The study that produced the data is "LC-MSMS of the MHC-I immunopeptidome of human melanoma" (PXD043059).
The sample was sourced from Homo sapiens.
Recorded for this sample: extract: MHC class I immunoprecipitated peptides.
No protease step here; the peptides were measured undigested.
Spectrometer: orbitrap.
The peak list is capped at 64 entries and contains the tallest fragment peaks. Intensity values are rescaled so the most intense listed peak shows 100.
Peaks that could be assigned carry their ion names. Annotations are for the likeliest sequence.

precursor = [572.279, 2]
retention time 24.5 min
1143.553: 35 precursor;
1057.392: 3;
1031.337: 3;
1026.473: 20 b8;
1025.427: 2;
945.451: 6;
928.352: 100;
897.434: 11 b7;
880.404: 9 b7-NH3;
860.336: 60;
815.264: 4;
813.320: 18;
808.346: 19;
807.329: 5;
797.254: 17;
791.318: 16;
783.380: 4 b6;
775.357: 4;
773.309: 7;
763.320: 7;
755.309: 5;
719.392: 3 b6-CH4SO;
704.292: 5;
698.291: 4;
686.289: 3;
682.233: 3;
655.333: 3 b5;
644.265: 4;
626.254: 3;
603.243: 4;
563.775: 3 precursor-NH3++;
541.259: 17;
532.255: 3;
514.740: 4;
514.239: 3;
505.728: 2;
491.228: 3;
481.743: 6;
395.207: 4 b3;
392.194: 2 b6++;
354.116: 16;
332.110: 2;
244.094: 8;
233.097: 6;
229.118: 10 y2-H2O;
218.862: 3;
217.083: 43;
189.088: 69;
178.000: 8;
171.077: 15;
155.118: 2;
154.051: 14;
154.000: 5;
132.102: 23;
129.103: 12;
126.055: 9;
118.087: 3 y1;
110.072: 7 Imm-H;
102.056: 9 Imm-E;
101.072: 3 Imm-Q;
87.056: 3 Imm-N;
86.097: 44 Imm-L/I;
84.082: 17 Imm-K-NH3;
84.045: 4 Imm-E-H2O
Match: KEHM[+15.9949]IQNEV [0.98]
Monoisotopic mass: 1142.5390 Da | Cleavages seen: 5 of 8 | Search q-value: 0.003 | From protein: Serine/threonine-protein kinase DCLK1 (DCLK1, O15075) | Residues: 429-437 | Organism: Homo sapiens | Neutral mass: 1142.543 Da | Stretches of unproven order: K1-H3, M4-I5